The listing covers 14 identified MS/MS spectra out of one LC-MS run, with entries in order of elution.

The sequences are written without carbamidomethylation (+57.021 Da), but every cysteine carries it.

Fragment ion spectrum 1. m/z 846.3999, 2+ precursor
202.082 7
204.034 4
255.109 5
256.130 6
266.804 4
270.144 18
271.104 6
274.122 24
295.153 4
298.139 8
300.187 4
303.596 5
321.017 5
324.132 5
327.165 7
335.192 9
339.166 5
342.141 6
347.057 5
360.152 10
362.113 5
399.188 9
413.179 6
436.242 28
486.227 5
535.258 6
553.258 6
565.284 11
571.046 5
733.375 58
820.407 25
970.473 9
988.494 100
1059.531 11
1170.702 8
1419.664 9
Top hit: LCSGGSAAPASPAETSTK, probability 0.90
Identified fragments:
mz,ion
988.494,y10
733.375,y7
436.242,y4
820.407,y8
274.122,b2
1059.531,y11
565.284,y5
335.192,y3
399.188,internal PAET
298.139,internal PAE
202.082,internal SGG
327.165,internal SAAP
553.258,internal PASPAE
256.130,internal PAS
362.113,internal CSGG

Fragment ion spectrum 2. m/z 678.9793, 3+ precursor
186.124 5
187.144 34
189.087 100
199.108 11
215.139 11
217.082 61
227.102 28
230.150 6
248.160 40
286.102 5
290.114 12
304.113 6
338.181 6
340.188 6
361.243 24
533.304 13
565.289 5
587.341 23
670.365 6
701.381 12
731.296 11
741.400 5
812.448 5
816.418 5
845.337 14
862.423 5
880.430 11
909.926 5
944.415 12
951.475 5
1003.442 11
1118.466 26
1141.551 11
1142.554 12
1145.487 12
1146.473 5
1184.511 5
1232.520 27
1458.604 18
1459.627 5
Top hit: SESSNVTDRQDDNPELTK, probability 0.90
Identified fragments:
mz,ion
189.087,a2
217.082,b2
248.160,y2
227.102,internal PE
361.243,y3
587.341,y5
701.381,y6
199.108,internal PE-CO
230.150,y2-H2O
304.113,b3
340.188,internal PEL
816.418,y7
909.926,y16(2+)
286.102,b3-H2O
Likely also present: TIEAEAAHGTVTR (2+, m/z 678.35): b2 215.139, y5 533.304, y6 670.365, y7 741.400, y11 1141.551

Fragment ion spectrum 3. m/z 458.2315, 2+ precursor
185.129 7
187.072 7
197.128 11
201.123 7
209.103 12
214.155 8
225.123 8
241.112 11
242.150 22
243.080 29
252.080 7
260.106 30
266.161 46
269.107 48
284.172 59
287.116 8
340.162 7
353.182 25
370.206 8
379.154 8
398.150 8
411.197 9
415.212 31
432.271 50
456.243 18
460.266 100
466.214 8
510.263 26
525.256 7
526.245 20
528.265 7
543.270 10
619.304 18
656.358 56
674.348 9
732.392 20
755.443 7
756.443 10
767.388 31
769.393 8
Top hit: MQLQMHK, probability 0.99
Identified fragments:
mz,ion
284.172,y2
656.358,y5
266.161,y2-H2O
415.212,y3
767.388,y6-NH3
260.106,b2
243.080,b2-NH3
526.245,y4-NH3
543.270,y4
370.206,internal QLQ

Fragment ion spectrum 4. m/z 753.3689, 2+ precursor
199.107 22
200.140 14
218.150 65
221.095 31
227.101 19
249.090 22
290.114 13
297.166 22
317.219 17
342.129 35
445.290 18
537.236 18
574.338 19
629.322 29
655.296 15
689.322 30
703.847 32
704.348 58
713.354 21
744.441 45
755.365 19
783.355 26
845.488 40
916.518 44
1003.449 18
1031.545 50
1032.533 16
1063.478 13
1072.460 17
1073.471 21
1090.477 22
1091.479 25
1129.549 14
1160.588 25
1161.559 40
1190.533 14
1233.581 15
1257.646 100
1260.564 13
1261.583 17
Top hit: M[+15.9949]TPEDATGLEAARK, probability 0.99
Identified fragments:
mz,ion
1257.646,y12
1031.545,y10
744.441,y7
916.518,y9
845.488,y8
342.129,internal PED
221.095,a2
629.322,y12(2+)
1160.588,y11
249.090,b2
574.338,y5
445.290,y4

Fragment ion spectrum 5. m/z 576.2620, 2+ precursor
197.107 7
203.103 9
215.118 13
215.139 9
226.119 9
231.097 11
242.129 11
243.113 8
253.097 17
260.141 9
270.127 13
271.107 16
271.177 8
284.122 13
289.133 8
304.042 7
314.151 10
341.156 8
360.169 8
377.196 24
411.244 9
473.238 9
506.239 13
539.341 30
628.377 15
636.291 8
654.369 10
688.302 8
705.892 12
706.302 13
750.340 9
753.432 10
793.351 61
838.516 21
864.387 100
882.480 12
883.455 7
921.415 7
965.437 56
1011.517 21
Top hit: WTASEAEAMR, probability 0.99
Identified fragments:
mz,ion
864.387,y8
793.351,y7
965.437,y9
377.196,y3
270.127,b2-H2O
506.239,y4
260.141,a2
688.302,y6-H2O
360.169,y3-NH3
289.133,y2-NH3
Likely also present: ATATELQEEVDHVRK (3+, m/z 575.96): y4 539.341, y5 654.369, y6 753.432, y7 882.480, y8 1011.517

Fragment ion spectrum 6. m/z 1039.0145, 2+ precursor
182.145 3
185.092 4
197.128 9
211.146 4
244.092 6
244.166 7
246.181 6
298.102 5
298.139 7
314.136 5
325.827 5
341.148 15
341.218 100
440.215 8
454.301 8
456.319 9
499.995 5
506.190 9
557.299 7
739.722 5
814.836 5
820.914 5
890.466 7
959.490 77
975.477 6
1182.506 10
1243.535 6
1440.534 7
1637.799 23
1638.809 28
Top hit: AGDPVPSESALYHCHPIVK, probability 0.90
Identified fragments:
mz,ion
1638.809,y14 isotope
1637.799,y14
341.148,b4
456.319,y4
440.215,b5
890.466,y7
244.092,b3
246.181,y2

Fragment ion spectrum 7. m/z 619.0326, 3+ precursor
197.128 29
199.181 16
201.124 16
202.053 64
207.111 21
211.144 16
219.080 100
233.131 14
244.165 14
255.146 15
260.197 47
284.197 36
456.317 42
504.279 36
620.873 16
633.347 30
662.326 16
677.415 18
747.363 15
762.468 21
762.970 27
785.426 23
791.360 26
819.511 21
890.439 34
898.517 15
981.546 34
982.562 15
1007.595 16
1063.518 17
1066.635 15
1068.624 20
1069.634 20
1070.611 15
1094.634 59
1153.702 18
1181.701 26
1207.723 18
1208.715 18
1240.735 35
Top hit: AM[+15.9949]IGIISGGGRIEKPVLK, probability 0.90
Identified fragments:
mz,ion
219.080,b2
260.197,y2
456.317,y4
284.197,y5-NH3(2+)
1240.735,y12
762.970,y15(2+) isotope
762.468,y15(2+)
677.415,y13(2+)
1153.702,y11
620.873,y12(2+)

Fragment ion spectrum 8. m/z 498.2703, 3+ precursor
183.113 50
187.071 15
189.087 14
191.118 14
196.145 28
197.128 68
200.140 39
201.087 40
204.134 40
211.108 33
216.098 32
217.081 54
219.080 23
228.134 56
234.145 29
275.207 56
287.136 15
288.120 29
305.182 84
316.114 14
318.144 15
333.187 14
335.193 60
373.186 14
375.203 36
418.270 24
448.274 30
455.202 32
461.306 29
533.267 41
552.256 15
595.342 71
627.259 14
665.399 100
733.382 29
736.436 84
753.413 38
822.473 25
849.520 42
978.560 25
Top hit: LNTDAELAGFSVKK, probability 0.99
Identified fragments:
mz,ion
665.399,y6
736.436,y7
228.134,b2
275.207,y2
849.520,y8
200.140,a2
211.108,b2-NH3
288.120,internal TDA
461.306,y4
978.560,y9
627.259,b6-NH3
316.114,internal DAE
Likely also present: TANIFLTSK (2+, m/z 497.78): y2 234.145, b3 287.136, y3 335.193, y4 448.274, y5 595.342, y7 822.473

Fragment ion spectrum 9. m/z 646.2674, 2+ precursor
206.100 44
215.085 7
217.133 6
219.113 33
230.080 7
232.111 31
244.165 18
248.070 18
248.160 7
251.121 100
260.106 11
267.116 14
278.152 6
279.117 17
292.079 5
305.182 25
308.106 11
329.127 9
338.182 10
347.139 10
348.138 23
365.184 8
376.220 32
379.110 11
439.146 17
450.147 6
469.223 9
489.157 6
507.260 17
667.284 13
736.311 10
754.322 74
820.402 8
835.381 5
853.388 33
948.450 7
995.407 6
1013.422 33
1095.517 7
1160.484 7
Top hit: MFCVSCMAGTK, probability 0.99
Identified fragments:
mz,ion
251.121,a2
754.322,y7
1013.422,y9
853.388,y8
376.220,y4
232.111,internal CV-CO
305.182,y3
248.070,internal SC
507.260,y5
439.146,b3
279.117,b2
667.284,y6
308.106,internal FC
260.106,internal CV
379.110,internal SCM
736.311,y7-H2O
347.139,internal CVS
329.127,internal CVS-H2O
248.160,y2
1160.484,y10
995.407,y9-H2O
450.147,internal SCMA
835.381,y8-H2O
292.079,internal CM

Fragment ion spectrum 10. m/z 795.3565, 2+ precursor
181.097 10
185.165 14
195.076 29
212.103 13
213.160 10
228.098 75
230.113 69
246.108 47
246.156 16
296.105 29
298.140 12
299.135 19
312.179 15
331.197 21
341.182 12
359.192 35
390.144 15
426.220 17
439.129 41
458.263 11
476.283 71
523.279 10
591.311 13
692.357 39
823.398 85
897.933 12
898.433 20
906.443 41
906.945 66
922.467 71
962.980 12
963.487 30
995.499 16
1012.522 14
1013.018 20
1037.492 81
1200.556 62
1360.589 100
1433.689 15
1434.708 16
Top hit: TQCYDVMTDTLSR, probability 0.90
Identified fragments:
mz,ion
1360.589,y11
823.398,y7
1037.492,y9
922.467,y8
476.283,y4
230.113,b2
1200.556,y10
439.129,internal CYD
692.357,y6
390.144,b3
212.103,b2-H2O
591.311,y5

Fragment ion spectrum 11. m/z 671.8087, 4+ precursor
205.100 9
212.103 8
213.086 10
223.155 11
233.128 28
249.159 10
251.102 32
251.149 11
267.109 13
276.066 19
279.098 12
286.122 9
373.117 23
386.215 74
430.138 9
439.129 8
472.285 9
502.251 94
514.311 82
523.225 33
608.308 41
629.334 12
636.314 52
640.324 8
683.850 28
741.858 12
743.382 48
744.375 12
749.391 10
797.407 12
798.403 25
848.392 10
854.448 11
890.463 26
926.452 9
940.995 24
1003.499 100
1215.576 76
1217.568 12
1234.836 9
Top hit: AGGPCDYLGGAAEHIPDPYNDKPNR, probability 0.90
Identified fragments:
mz,ion
1003.499,y8
502.251,y8(2+)
514.311,y4
1215.576,y10
386.215,y3
743.382,y6
251.102,internal DY-CO
373.117,internal PCD
276.066,internal CD
267.109,internal EH
279.098,internal DY
629.334,y5
251.149,internal HI
223.155,internal HI-CO
213.086,internal PD
430.138,internal GPCD
212.103,internal PN
439.129,internal CDY

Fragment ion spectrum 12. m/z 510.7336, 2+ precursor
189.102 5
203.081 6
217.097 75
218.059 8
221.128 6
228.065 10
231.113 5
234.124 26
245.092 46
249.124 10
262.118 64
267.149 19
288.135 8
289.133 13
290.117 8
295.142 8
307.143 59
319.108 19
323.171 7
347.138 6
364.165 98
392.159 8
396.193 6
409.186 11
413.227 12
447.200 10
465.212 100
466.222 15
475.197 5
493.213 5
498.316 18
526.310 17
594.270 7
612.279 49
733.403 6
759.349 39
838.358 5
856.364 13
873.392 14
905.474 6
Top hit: FNFFTGCK, probability 0.99
Identified fragments:
mz,ion
465.212,y4
364.165,y3
262.118,b2
307.143,y2
612.279,y5
245.092,b2-NH3
759.349,y6
234.124,a2
319.108,internal TGC
267.149,internal FF-CO
873.392,y7
856.364,y7-NH3
289.133,y2-H2O
409.186,b3
249.124,internal FT
447.200,y4-H2O
295.142,internal FF
218.059,internal GC
392.159,b3-NH3
290.117,y2-NH3
594.270,y5-H2O
347.138,y3-NH3
221.128,internal FT-CO
396.193,internal FFT
231.113,internal FT-H2O

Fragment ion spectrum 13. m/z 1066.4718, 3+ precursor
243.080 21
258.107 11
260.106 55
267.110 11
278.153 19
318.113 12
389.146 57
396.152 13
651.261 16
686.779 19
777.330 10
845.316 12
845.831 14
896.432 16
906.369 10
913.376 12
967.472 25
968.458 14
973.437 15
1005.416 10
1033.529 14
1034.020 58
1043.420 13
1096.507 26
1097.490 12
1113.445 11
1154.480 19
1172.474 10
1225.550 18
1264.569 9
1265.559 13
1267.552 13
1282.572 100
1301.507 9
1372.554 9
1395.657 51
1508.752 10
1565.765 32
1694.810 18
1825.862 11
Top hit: MQEMKEEHEEAMEGLLGEEAGRFEEMK, probability 0.99
Identified fragments:
mz,ion
1282.572,y11
389.146,b3
260.106,b2
1395.657,y12
1565.765,y14
1096.507,y9
967.472,y8
243.080,b2-NH3
1154.480,b9-H2O
278.153,y2
686.779,b11(2+)
1225.550,y10
1694.810,y15
896.432,y7
651.261,b10(2+)
1043.420,b8
1265.559,y11-NH3
396.152,internal EEH
318.113,internal MEG
1825.862,y16
258.107,internal QE
267.110,internal EH
1508.752,y13
777.330,b6
906.369,b7
1172.474,b9
1264.569,y11-H2O
1301.507,b10
1372.554,b11

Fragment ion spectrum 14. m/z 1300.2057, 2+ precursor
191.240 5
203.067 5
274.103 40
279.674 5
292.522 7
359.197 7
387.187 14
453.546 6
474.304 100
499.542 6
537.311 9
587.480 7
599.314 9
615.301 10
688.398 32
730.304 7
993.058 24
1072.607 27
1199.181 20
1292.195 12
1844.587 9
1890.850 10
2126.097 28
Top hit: SDAILDVVALLSNTDIRDVDSIVR, probability 0.90
Identified fragments:
mz,ion
474.304,y4
274.103,b3
688.398,y6
2126.097,b20
1072.607,y9
993.058,y18(2+)
1199.181,y22(2+)
387.187,b4
615.301,b6
203.067,b2

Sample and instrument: The sample was sourced from Leishmania mexicana MHOM/GT/2001/U1103. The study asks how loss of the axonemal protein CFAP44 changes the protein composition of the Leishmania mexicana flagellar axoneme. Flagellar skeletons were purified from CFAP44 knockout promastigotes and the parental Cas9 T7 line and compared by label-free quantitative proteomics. Promastigotes extracted with 1% octylglucoside, then 1M NaCl; flagellar skeletons purified by sucrose gradient centrifugation; FASP tryptic digestion; LC-MS/MS on Q Exactive; label-free quantitation (SINQ). Protease used: trypsin. Spectra were recorded on Q Exactive using HCD fragmentation.